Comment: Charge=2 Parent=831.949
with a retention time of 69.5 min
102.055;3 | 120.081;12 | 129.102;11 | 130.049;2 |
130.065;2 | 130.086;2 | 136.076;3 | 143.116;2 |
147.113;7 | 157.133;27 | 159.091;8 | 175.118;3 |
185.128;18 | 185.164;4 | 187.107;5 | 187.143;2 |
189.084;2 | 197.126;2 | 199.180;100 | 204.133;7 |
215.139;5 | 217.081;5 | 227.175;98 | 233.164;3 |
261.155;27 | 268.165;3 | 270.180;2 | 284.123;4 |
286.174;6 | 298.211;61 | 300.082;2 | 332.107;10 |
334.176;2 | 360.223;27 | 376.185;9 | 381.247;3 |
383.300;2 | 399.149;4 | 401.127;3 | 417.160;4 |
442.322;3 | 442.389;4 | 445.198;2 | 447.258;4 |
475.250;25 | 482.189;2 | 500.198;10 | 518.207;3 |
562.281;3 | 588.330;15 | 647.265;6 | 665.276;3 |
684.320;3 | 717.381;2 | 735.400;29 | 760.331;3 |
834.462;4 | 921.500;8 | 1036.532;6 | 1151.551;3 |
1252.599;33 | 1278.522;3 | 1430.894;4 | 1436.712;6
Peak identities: y1 147.11 | y2 204.13 | y3 261.16 | y4 360.22 | y5 475.25 | y6 588.33 | y7 735.40 | y8 834.46 | y9 921.50 | y10 1036.53 | y11 1151.55 | y12 1252.60 | y14 1436.71 | b2 227.18 | b3 298.21 | y1-H2O 129.10 | y1-NH3 130.09 | y2-NH3 187.11 | y7-H2O 717.38 | a2 199.18 | int. IA-CO 157.13 | int. IA 185.13 | int. IT-CO 187.14 | int. TD-CO 189.08 | int. IT-H2O 197.13 | int. IT 215.14 | int. TD 217.08 | int. AIT-H2O 268.17 | int. AIT 286.17 | int. TDD 332.11 | int. SVF 334.18 | int. FID 376.19 | int. DDSV 417.16 | int. SVFI 447.26 | immonium F 120.08
Rank 1: IIAITDDSVFIDVGGK (prob. 99%)
Formula: C75H123N17O25; Bonds covered: 14 of 15; Source protein: Cytidylate kinase (cmk, A0AA87NSD3); Measured neutral mass: 1661.883 Da

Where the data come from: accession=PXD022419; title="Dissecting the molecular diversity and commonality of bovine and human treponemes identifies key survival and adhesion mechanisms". Experimental condition: material: cell pellet. Digest: trypsin. Data were collected on Q Exactive.